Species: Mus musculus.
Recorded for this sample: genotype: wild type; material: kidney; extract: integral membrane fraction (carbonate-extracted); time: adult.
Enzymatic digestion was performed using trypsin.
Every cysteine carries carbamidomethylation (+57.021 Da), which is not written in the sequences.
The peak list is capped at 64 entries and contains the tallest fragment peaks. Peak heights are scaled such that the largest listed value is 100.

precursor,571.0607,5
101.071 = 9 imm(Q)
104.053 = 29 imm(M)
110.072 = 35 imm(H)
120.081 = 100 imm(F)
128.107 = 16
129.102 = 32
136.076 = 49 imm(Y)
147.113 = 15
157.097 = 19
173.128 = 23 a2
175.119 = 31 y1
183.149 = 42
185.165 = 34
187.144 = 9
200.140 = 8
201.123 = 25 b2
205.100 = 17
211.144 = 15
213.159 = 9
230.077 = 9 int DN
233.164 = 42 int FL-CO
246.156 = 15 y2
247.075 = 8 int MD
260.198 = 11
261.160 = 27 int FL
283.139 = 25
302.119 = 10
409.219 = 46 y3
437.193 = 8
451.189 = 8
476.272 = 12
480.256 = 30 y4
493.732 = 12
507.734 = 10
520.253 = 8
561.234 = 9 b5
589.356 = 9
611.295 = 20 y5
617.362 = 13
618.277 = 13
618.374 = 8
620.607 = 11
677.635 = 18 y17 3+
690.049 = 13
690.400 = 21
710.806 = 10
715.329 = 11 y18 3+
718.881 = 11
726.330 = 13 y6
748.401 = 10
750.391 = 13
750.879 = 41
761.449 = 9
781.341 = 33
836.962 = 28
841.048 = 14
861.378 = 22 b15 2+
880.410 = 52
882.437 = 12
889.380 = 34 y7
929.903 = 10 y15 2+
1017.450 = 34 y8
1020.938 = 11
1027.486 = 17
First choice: VTMDNFLTAHHEMGHIQYDMAYAR (very strong, 99%)
Theoretical neutral mass: 2850.2676 Da; Precursor error: -0.2 ppm; Explained intensity: 49%; Cleavages seen: 14 of 23; From protein: Angiotensin-converting enzyme 2 (Ace2, Q8R0I0); Position in protein: 364-387; Species: Mus musculus; Observed mass: 2850.267 Da